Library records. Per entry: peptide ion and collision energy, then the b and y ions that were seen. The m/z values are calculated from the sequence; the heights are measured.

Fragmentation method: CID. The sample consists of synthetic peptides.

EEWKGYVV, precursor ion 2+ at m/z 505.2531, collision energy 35
m/z = 217.1547 relInt = 36 annotation = y2; m/z = 259.0925 relInt = 7 annotation = b2
m/z = 315.6477 relInt = 5 annotation = b5^2; m/z = 376.2105 relInt = 9 annotation = y6^2
m/z = 380.2180 relInt = 5 annotation = y3; m/z = 397.1794 relInt = 5 annotation = b6^2
m/z = 437.2395 relInt = 91 annotation = y4; m/z = 440.7318 relInt = 5 annotation = y7^2
m/z = 445.1718 relInt = 5 annotation = b3; m/z = 446.7136 relInt = 100 annotation = b7^2
m/z = 565.3344 relInt = 14 annotation = y5; m/z = 751.4138 relInt = 18 annotation = y6
m/z = 793.3515 relInt = 7 annotation = b6; m/z = 892.4199 relInt = 30 annotation = b7

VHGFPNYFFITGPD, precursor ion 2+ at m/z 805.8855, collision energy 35
m/z = 231.0975 relInt = 34 annotation = y2; m/z = 237.1346 relInt = 3 annotation = b2
m/z = 288.1190 relInt = 57 annotation = y3; m/z = 294.1561 relInt = 5 annotation = b3
m/z = 389.1667 relInt = 100 annotation = y4; m/z = 441.2245 relInt = 17 annotation = b4
m/z = 481.7296 relInt = 3 annotation = b8^2; m/z = 502.2508 relInt = 47 annotation = y5
m/z = 538.2772 relInt = 4 annotation = b5; m/z = 555.2638 relInt = 8 annotation = b9^2
m/z = 611.8058 relInt = 6 annotation = b10^2; m/z = 649.3192 relInt = 68 annotation = y6
m/z = 652.3202 relInt = 16 annotation = b6; m/z = 662.3297 relInt = 10 annotation = b11^2
m/z = 690.8404 relInt = 30 annotation = b12^2; m/z = 739.3668 relInt = 18 annotation = b13^2
m/z = 756.3513 relInt = 14 annotation = y13^2; m/z = 796.3876 relInt = 25 annotation = y7
m/z = 815.3835 relInt = 29 annotation = b7; m/z = 959.4509 relInt = 8 annotation = y8
m/z = 962.4519 relInt = 49 annotation = b8; m/z = 1109.5204 relInt = 31 annotation = b9
m/z = 1170.5466 relInt = 16 annotation = y10; m/z = 1222.6044 relInt = 66 annotation = b10
m/z = 1323.6521 relInt = 25 annotation = b11; m/z = 1374.6365 relInt = 1 annotation = y12
m/z = 1380.6736 relInt = 22 annotation = b12

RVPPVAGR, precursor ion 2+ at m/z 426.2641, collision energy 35
m/z = 175.1190 relInt = 41 annotation = y1; m/z = 225.6448 relInt = 3 annotation = b4^2
m/z = 232.1404 relInt = 3 annotation = y2; m/z = 250.1530 relInt = 7 annotation = y5^2
m/z = 256.1768 relInt = 24 annotation = b2; m/z = 298.6794 relInt = 48 annotation = y6^2
m/z = 303.1775 relInt = 10 annotation = y3; m/z = 348.2136 relInt = 7 annotation = y7^2
m/z = 353.2296 relInt = 7 annotation = b3; m/z = 402.2459 relInt = 14 annotation = y4
m/z = 499.2987 relInt = 17 annotation = y5; m/z = 549.3508 relInt = 31 annotation = b5
m/z = 596.3515 relInt = 100 annotation = y6; m/z = 620.3879 relInt = 24 annotation = b6
m/z = 677.4093 relInt = 31 annotation = b7; m/z = 695.4199 relInt = 59 annotation = y7

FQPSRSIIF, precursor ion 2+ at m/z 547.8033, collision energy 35
m/z = 166.0863 relInt = 1 annotation = y1; m/z = 276.1343 relInt = 40 annotation = b2
m/z = 279.1703 relInt = 5 annotation = y2; m/z = 408.7218 relInt = 3 annotation = b7^2
m/z = 410.2398 relInt = 13 annotation = y7^2; m/z = 465.2638 relInt = 30 annotation = b8^2
m/z = 816.4363 relInt = 10 annotation = b7; m/z = 819.4723 relInt = 100 annotation = y7
m/z = 929.5203 relInt = 4 annotation = b8

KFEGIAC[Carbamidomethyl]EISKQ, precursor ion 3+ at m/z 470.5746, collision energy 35
m/z = 147.0764 relInt = 8 annotation = y1; m/z = 238.1474 relInt = 5 annotation = y4^2
m/z = 275.1714 relInt = 8 annotation = y2; m/z = 276.1707 relInt = 2 annotation = b2
m/z = 302.6687 relInt = 2 annotation = y5^2; m/z = 323.6816 relInt = 7 annotation = b6^2
m/z = 362.2034 relInt = 31 annotation = y3; m/z = 382.6840 relInt = 23 annotation = y6^2
m/z = 403.6969 relInt = 20 annotation = b7^2; m/z = 405.2133 relInt = 5 annotation = b3
m/z = 418.2025 relInt = 25 annotation = y7^2; m/z = 462.2347 relInt = 5 annotation = b4
m/z = 475.2875 relInt = 7 annotation = y4; m/z = 503.2553 relInt = 2 annotation = y9^2
m/z = 524.7603 relInt = 22 annotation = b9^2; m/z = 568.2762 relInt = 7 annotation = b10^2
m/z = 575.3188 relInt = 29 annotation = b5; m/z = 604.3301 relInt = 22 annotation = y5
m/z = 632.3237 relInt = 100 annotation = b11^2; m/z = 641.3108 relInt = 6 annotation = y11^2
m/z = 646.3559 relInt = 17 annotation = b6; m/z = 764.3607 relInt = 3 annotation = y6
m/z = 806.3865 relInt = 5 annotation = b7; m/z = 935.4291 relInt = 7 annotation = b8
m/z = 1048.5132 relInt = 4 annotation = b9; m/z = 1135.5452 relInt = 4 annotation = b10

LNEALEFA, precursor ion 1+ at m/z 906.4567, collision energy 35
m/z = 357.1768 relInt = 3 annotation = b3; m/z = 366.1660 relInt = 2 annotation = y3
m/z = 428.2140 relInt = 9 annotation = b4; m/z = 479.2500 relInt = 9 annotation = y4
m/z = 541.2980 relInt = 23 annotation = b5; m/z = 550.2871 relInt = 2 annotation = y5
m/z = 670.3406 relInt = 69 annotation = b6; m/z = 679.3297 relInt = 4 annotation = y6
m/z = 793.3727 relInt = 2 annotation = y7; m/z = 817.4091 relInt = 100 annotation = b7

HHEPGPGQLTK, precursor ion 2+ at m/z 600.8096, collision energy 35
m/z = 248.1605 relInt = 2 annotation = y2; m/z = 275.1251 relInt = 31 annotation = b2
m/z = 361.2445 relInt = 2 annotation = y3; m/z = 399.2294 relInt = 3 annotation = y8^2
m/z = 404.1677 relInt = 21 annotation = b3; m/z = 420.6910 relInt = 5 annotation = b8^2
m/z = 463.7507 relInt = 8 annotation = y9^2; m/z = 477.2330 relInt = 11 annotation = b9^2
m/z = 489.3031 relInt = 2 annotation = y4; m/z = 501.2205 relInt = 3 annotation = b4
m/z = 527.7569 relInt = 11 annotation = b10^2; m/z = 532.2802 relInt = 72 annotation = y10^2
m/z = 546.3246 relInt = 3 annotation = y5; m/z = 558.2419 relInt = 6 annotation = b5
m/z = 643.3774 relInt = 4 annotation = y6; m/z = 655.2947 relInt = 1 annotation = b6
m/z = 700.3988 relInt = 6 annotation = y7; m/z = 712.3162 relInt = 2 annotation = b7
m/z = 797.4516 relInt = 100 annotation = y8; m/z = 840.3748 relInt = 3 annotation = b8
m/z = 926.4942 relInt = 52 annotation = y9; m/z = 953.4588 relInt = 4 annotation = b9
m/z = 1054.5065 relInt = 5 annotation = b10; m/z = 1063.5531 relInt = 5 annotation = y10

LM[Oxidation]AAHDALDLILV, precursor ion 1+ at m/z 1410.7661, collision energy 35
m/z = 540.2599 relInt = 2 annotation = b5; m/z = 655.2868 relInt = 3 annotation = b6
m/z = 726.3239 relInt = 3 annotation = b7; m/z = 839.4080 relInt = 11 annotation = b8
m/z = 954.4349 relInt = 17 annotation = b9; m/z = 1008.5724 relInt = 2 annotation = y9
m/z = 1067.5190 relInt = 42 annotation = b10; m/z = 1079.6095 relInt = 1 annotation = y10
m/z = 1150.6466 relInt = 3 annotation = y11; m/z = 1180.6030 relInt = 100 annotation = b11
m/z = 1293.6871 relInt = 64 annotation = b12

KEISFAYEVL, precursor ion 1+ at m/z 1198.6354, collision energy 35
m/z = 360.2129 relInt = 1 annotation = y3; m/z = 371.2289 relInt = 7 annotation = b3
m/z = 458.2609 relInt = 8 annotation = b4; m/z = 523.2762 relInt = 2 annotation = y4
m/z = 605.3293 relInt = 27 annotation = b5; m/z = 676.3665 relInt = 45 annotation = b6
m/z = 741.3818 relInt = 2 annotation = y6; m/z = 828.4138 relInt = 2 annotation = y7
m/z = 839.4298 relInt = 45 annotation = b7; m/z = 941.4979 relInt = 15 annotation = y8
m/z = 968.4724 relInt = 81 annotation = b8; m/z = 1067.5408 relInt = 100 annotation = b9
m/z = 1070.5404 relInt = 6 annotation = y9

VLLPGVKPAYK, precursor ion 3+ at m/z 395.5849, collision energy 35
m/z = 213.1598 relInt = 10 annotation = b2; m/z = 430.2554 relInt = 17 annotation = y8^2
m/z = 478.2660 relInt = 4 annotation = y4; m/z = 486.7975 relInt = 100 annotation = y9^2
m/z = 543.3395 relInt = 16 annotation = y10^2

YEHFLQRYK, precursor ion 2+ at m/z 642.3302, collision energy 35
m/z = 293.1132 relInt = 3 annotation = b2; m/z = 310.1761 relInt = 5 annotation = y2
m/z = 409.6952 relInt = 3 annotation = b6^2; m/z = 427.7478 relInt = 2 annotation = y6^2
m/z = 430.1721 relInt = 22 annotation = b3; m/z = 466.2773 relInt = 15 annotation = y3
m/z = 487.7458 relInt = 29 annotation = b7^2; m/z = 496.2773 relInt = 100 annotation = y7^2
m/z = 560.7985 relInt = 9 annotation = y8^2; m/z = 569.2775 relInt = 25 annotation = b8^2
m/z = 577.2405 relInt = 18 annotation = b4; m/z = 594.3358 relInt = 25 annotation = y4
m/z = 690.3246 relInt = 15 annotation = b5; m/z = 707.4199 relInt = 36 annotation = y5
m/z = 818.3832 relInt = 8 annotation = b6; m/z = 854.4883 relInt = 43 annotation = y6
m/z = 974.4843 relInt = 7 annotation = b7; m/z = 991.5472 relInt = 9 annotation = y7
m/z = 1137.5476 relInt = 5 annotation = b8

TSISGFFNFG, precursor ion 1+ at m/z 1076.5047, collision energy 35
m/z = 389.2031 relInt = 2 annotation = b4; m/z = 446.2245 relInt = 1 annotation = b5
m/z = 484.2191 relInt = 4 annotation = y4; m/z = 593.2930 relInt = 5 annotation = b6
m/z = 631.2875 relInt = 3 annotation = y5; m/z = 688.3090 relInt = 10 annotation = y6
m/z = 740.3614 relInt = 13 annotation = b7; m/z = 775.3409 relInt = 23 annotation = y7
m/z = 854.4043 relInt = 22 annotation = b8; m/z = 888.4250 relInt = 19 annotation = y8
m/z = 1001.4727 relInt = 100 annotation = b9

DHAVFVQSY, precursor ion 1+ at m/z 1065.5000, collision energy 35
m/z = 324.1302 relInt = 11 annotation = b3; m/z = 397.1718 relInt = 2 annotation = y3
m/z = 423.1987 relInt = 26 annotation = b4; m/z = 570.2671 relInt = 50 annotation = b5
m/z = 643.3086 relInt = 6 annotation = y5; m/z = 669.3355 relInt = 100 annotation = b6
m/z = 742.3770 relInt = 5 annotation = y6; m/z = 797.3940 relInt = 63 annotation = b7
m/z = 813.4141 relInt = 4 annotation = y7; m/z = 884.4261 relInt = 57 annotation = b8
m/z = 950.4730 relInt = 9 annotation = y8